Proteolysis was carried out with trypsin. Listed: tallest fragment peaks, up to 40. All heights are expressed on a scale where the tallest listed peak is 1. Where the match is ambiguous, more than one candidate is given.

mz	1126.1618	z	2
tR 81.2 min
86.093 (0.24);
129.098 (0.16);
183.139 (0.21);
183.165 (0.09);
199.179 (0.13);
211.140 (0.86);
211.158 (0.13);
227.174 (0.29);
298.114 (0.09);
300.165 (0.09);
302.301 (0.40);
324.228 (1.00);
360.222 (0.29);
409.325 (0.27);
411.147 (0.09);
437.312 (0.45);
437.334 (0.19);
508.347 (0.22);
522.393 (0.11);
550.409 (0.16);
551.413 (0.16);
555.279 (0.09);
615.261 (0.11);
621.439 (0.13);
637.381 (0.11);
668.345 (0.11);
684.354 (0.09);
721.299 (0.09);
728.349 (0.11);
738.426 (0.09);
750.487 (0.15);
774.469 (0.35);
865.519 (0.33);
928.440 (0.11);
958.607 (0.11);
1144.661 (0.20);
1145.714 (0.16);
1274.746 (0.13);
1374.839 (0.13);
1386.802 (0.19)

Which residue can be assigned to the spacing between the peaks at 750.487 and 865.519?
A difference of 115.032 is observed; it matches aspartate (D), residue mass 115.027.

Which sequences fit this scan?
1. PLLIIAEDIEGEALTTLVVNK (confident, 99%)

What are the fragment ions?
- 211.14: b(2)
- 227.17: LL internal
- 324.23: b(3)
- 360.22: y(3)
- 437.31: b(4)
- 621.44: b(6)
- 750.49: b(7)
- 774.47: y(7)
- 865.52: b(8)
- 958.61: y(9)
- 1144.66: y(11)
- 1386.80: y(13)

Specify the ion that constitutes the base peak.
The ion observed at m/z 324.228 is b(3). It represents the first 3 residues (PLL), charge 1+.

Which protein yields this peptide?
Chaperonin GroEL (groEL, P42383, Helicobacter pylori), residues 245 to 265.

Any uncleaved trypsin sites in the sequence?
The peptide contains none.

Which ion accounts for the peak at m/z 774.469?
The peak at m/z 774.469 comes from y(7), that is, the last 7 residues (TTLVVNK), charge 1+.